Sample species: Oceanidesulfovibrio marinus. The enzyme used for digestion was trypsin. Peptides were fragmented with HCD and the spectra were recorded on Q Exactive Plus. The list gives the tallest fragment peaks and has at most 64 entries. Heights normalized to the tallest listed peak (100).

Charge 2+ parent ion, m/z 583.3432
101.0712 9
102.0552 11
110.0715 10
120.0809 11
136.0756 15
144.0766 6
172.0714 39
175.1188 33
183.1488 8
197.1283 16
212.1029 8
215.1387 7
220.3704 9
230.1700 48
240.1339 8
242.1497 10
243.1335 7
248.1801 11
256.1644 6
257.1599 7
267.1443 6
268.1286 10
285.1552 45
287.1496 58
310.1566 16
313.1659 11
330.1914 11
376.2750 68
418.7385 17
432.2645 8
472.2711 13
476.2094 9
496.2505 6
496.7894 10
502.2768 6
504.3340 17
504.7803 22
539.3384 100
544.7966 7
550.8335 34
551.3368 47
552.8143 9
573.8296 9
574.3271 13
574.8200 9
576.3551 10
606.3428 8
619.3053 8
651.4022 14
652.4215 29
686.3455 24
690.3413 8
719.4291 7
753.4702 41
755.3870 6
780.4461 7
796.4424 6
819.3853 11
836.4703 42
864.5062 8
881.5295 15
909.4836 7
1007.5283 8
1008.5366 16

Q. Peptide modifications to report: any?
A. Yes (a TMT 6/10/11-plex tag on K8).

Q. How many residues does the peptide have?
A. A total of 8 residues.

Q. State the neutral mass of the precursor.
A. 1164.672 Da, where the mass equals 2 times (m/z − 1.00728).

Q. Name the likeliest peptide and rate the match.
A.
* NGLQTIYK[+229.1629]	99%

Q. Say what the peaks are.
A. y1 +K[+229.1629] (376.28) | y2 +Y (539.34) | y3 +I (652.42) | y4 +T (753.47) | y5 +Q (881.53) | b2 +NG (172.07) | b3 +L (285.16) | y5-NH3 (864.51) | y5-H2O++ (432.26) | b3-H2O (267.14) | b3-NH3 (268.13) | b5-H2O (496.25) | a2 (144.08) | a3 (257.16) | immonium Q (101.07) | immonium Y (136.08) | cleaved tag (230.17)

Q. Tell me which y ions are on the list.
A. y1, y2, y3, y4 and y5.

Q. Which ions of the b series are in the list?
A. b2 and b3.

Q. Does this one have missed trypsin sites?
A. Count: 0.